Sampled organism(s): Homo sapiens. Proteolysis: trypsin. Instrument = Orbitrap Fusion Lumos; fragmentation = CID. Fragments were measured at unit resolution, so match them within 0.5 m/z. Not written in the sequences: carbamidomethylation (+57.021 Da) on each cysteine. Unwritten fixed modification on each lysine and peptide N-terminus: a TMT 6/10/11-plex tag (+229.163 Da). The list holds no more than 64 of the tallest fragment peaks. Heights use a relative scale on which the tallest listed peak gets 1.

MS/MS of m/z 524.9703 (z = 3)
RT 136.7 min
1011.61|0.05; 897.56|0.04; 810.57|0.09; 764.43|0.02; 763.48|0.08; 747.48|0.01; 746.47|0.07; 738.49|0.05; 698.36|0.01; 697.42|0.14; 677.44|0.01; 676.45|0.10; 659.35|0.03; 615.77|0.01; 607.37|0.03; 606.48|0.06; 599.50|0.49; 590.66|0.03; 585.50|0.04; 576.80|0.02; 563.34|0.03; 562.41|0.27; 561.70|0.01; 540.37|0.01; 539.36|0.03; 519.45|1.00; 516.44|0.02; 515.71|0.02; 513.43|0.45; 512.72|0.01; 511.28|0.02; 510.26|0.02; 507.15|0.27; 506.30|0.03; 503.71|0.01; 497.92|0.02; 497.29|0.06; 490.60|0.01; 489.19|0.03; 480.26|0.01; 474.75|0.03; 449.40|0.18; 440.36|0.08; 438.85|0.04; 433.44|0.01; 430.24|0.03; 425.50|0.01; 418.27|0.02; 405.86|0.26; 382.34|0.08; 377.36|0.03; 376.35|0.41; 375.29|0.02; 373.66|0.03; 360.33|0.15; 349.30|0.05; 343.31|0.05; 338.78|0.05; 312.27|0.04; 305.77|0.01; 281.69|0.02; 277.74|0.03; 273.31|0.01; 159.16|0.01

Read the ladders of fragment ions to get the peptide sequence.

With m/z 524.9703 and charge 3+, the precursor has a neutral mass of 1571.889 Da.

y series, reading in from the C-terminus, initial value water plus a proton (19.018):
y1 376.35: +357.33 = K(+229.16)
y2 562.41: +186.06 = W
y3 676.45: +114.04 = N
y4 763.48: +87.03 = S
MH+ exceeds the last y ion by 809.42, corresponding to an unresolved gap

The b series goes from the N-terminus, and its starting value is a proton (1.007):
b1 343.31: +342.30 = L/I with the terminal +229.16
b2 440.36: +97.05 = P
b4 697.42: +257.06 = a gap (could be A + W, or C(+57.02) + P, or E + Q, or R + T, in either order)
b5 810.57: +113.15 = L/I
b6 897.56: +86.99 = S
b7 1011.61: +114.05 = N
The whole peptide (MH+ - H2O) lies 543.28 above the last b ion, matching a gap (could be K(+229.16) + W, in either order)

What the steps support is LP<gap 257.06>LSNWK; they leave the rest open. Leu and Ile weigh the same, so both are written L.

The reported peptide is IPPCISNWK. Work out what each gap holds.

PC[Carbamidomethyl] accounts for the 257.06 gap (calc. 257.083).
Total: 1571.890 Da calculated, 1571.889 Da from the precursor.

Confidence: firm, 99%
Peak assignments: 376.35 [y1 +K] | 562.41 [y2 +W] | 676.45 [y3 +N] | 338.78 [y3++] | 763.48 [y4 +S] | 382.34 [y4++] | 438.85 [y5++ +I] | 343.31 [b1 +I] | 440.36 [b2 +P] | 697.42 [b4 +PC] | 349.30 [b4++] | 810.57 [b5 +I] | 405.86 [b5++] | 897.56 [b6 +S] | 449.40 [b6++] | 1011.61 [b7 +N] | 506.30 [b7++] | 599.50 [b8++ +W] | 746.47 [y4-NH3] | 497.29 [b7-H2O++] | 377.36 [y1 isotope] | 563.34 [y2 isotope] | 677.44 [y3 isotope] | 698.36 [b4 isotope] | 747.48 [y4-NH3 isotope] | 764.43 [y4 isotope]